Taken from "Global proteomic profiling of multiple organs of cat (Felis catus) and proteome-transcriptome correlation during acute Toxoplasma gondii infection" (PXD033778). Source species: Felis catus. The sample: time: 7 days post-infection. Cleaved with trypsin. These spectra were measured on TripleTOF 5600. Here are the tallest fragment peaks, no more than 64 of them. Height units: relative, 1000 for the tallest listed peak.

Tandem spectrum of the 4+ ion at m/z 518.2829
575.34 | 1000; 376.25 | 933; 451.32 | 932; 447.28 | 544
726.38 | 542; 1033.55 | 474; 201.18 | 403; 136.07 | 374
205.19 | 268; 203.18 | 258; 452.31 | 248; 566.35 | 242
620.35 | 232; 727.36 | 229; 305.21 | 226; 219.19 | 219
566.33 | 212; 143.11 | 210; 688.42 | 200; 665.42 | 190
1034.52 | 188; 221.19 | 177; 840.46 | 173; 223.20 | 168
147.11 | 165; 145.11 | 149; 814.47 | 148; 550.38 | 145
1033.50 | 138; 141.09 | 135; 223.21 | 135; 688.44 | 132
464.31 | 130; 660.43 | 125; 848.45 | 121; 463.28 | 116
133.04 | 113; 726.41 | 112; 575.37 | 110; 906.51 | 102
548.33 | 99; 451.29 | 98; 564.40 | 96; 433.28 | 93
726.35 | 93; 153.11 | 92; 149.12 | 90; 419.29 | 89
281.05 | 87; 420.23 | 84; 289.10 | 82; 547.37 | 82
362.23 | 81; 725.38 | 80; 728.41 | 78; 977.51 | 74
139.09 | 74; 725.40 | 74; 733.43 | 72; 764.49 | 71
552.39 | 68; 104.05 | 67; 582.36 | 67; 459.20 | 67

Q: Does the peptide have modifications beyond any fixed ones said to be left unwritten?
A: Yes. To be listed: an iTRAQ 8-plex tag on the N-terminus, carbamidomethylation on C5 and an iTRAQ 8-plex tag on K15.

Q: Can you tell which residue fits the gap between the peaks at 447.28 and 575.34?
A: A residue mass of 128.06, that of glutamine (Q), matches the observed gap of 128.06.

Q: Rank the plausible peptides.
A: [iTRAQ8plex]-AAQLC[Carbamidomethyl]GAGMAAVVDK[iTRAQ8plex], 0.99

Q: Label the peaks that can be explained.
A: b3 (575.34) | b1 (376.25) | y1 (451.32) | b2 (447.28) | b8 (1033.55) | y2 (566.35) | cleaved tag (305.21) | y3 (665.42) | b4 (688.44) | b5 (848.45) | imm. C(cam) (133.04) | y2-H2O (548.33) | a2 (419.29) | C[Carbamidomethyl]GA internal (289.10) | y4 (764.49) | imm. M (104.05) | QLC[Carbamidomethyl]G internal (459.20)

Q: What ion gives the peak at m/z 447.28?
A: The signal at m/z 447.28 is annotated b2: the first 2 residues (AA), charge 1+.

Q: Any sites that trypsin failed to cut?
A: None were missed.

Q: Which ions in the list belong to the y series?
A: y1, y2, y3 and y4.